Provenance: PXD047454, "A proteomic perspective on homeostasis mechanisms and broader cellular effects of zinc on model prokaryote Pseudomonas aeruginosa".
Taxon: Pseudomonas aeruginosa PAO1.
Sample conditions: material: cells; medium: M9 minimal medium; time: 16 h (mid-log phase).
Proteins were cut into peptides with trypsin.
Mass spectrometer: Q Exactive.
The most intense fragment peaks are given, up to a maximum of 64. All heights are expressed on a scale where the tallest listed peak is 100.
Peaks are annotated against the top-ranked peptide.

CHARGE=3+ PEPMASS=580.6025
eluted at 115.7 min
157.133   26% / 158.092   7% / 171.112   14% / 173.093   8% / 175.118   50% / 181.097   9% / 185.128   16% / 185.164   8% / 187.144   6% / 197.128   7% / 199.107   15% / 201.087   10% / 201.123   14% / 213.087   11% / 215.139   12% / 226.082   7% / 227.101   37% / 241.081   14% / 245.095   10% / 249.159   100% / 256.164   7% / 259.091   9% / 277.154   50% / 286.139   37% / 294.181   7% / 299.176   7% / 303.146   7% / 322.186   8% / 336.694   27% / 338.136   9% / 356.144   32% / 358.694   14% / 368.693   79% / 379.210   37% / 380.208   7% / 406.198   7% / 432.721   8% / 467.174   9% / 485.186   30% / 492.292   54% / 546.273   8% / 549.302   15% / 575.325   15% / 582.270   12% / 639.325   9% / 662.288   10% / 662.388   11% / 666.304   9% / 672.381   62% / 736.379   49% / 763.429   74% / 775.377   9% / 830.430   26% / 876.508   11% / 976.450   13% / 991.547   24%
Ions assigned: 158.092 (y1-NH3), 175.118 (y1), 249.159 (a2), 277.154 (b2), 322.186 (y2), 336.694 (y6-CH4SO^2), 338.136 (int(EPE-H2O)), 356.144 (int(EPE)), 368.693 (y6^2), 379.210 (y3), 406.198 (b3), 485.186 (int(EPEE)), 492.292 (y4), 575.325 (y5-CH4SO), 639.325 (y5), 672.381 (y6-CH4SO), 736.379 (y6)
ID: LYEPEEENPM(ox)LGFR (prob. 0.99)
Precursor mass error: -0.9 ppm
Share of listed intensity explained: 53%
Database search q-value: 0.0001
Protein's organism: Pseudomonas aeruginosa
Measured neutral mass: 1738.786 Da
Stretches of unproven order: L1-Y2, P4-N8